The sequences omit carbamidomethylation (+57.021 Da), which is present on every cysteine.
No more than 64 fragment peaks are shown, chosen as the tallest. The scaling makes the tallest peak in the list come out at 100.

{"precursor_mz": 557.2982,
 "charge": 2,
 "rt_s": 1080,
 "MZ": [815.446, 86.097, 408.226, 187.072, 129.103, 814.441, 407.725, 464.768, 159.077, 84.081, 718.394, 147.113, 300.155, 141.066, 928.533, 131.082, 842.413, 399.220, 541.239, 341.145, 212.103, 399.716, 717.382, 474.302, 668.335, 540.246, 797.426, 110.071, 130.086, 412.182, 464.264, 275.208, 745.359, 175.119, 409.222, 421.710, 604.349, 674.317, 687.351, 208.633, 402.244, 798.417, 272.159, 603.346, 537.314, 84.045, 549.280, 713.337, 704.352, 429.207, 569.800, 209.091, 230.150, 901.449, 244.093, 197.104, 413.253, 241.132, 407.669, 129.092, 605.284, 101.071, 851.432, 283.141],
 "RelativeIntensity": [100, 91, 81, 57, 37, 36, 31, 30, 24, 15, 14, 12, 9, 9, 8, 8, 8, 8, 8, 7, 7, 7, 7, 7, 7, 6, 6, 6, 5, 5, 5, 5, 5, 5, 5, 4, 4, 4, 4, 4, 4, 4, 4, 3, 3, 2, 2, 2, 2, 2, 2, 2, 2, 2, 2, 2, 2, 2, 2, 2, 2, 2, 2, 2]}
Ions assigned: {"147.113": "y1", "275.208": "y2", "474.302": "y4", "603.346": "y5", "717.382": "y6", "814.441": "y7", "407.725": "y7²⁺", "464.264": "y8²⁺", "187.072": "b2", "300.155": "b3", "129.103": "y1-H2O", "130.086": "y1-NH3", "797.426": "y7-NH3", "159.077": "a2", "272.159": "a3", "341.145": "int. PNE", "412.182": "int. PNEA", "668.335": "int. PNEAQK", "84.045": "Imm-E-H2O", "84.081": "Imm-K-NH3", "86.097": "Imm-L/I", "101.071": "Imm-Q"}
Candidates:
#1 GELPNEAQKK, very high, 99%
Modified residues: none; Elemental formula: C47H80N14O17; Calculated mass: 1112.5826 Da; Backbone bonds with an ion: 7 of 9; Neutral mass: 1112.582 Da; Order not shown by the fragments: G1-E2, A7-Q8

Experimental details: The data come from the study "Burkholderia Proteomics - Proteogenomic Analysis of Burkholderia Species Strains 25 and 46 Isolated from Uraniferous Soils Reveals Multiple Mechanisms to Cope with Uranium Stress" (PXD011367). Species: Burkholderia sp. H5.7(2011). The sample: strain: SRS-46; genome: SAMN08567954; material: cells; treatment: untreated (no uranium); dose: 0 µM uranium; time: 1 day; medium: 4 M medium with 0.04% yeast extract. Digested with trypsin. Spectra from Q Exactive.